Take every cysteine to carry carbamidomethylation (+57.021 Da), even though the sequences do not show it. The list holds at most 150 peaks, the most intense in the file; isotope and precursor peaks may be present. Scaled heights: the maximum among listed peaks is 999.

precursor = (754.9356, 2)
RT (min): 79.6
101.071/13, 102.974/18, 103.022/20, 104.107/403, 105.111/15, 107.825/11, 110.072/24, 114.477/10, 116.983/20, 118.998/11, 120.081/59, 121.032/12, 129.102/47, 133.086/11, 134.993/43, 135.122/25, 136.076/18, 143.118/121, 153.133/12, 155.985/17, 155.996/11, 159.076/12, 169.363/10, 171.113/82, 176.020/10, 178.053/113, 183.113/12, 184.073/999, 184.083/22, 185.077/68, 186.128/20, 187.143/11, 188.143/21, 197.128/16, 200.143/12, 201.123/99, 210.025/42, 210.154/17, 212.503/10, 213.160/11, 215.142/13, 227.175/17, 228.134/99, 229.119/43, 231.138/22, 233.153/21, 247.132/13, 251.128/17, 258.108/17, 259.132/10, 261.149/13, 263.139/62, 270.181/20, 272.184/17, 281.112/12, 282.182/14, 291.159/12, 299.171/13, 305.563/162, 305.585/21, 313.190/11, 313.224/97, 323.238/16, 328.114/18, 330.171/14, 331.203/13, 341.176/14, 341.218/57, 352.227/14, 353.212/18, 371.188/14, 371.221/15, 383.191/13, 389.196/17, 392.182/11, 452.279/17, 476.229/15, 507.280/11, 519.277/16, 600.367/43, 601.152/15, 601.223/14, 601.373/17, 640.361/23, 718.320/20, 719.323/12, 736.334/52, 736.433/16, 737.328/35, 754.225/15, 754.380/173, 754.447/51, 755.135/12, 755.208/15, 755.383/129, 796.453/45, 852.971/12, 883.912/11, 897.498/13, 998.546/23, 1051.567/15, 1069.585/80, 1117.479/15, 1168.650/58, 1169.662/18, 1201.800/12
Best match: AVGIVATTGVSTEIGK(+6.02)
Match confidence: 99%
Calculated mass: 1507.8553 Da
Backbone bonds with an ion: 12 of 15
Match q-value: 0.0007
Taxon: Mus musculus
Neutral mass: 1507.857 Da
Stretches of unproven order: A1-V2, G9-V10, S11-T12
Annotated peaks: 143.118 -> a2 | 228.134 -> b3 | 313.224 -> a4 | 171.113 -> b2 | 1069.585 -> y11 | 1168.650 -> y12 | 341.218 -> b4 | 796.453 -> y8 | 135.122 -> y1-H2O | 998.546 -> y10 | 640.361 -> y6 | 1169.662 -> y12 M+1 | 210.154 -> y2 | 452.279 -> y4 | 323.238 -> y3 | 1051.567 -> y11-H2O | 897.498 -> y9 | 153.133 -> y1

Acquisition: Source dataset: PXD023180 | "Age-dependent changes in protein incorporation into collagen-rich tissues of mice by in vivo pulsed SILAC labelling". This one is from Mus musculus. Enzyme: trypsin. MS2 fragmentation method: HCD.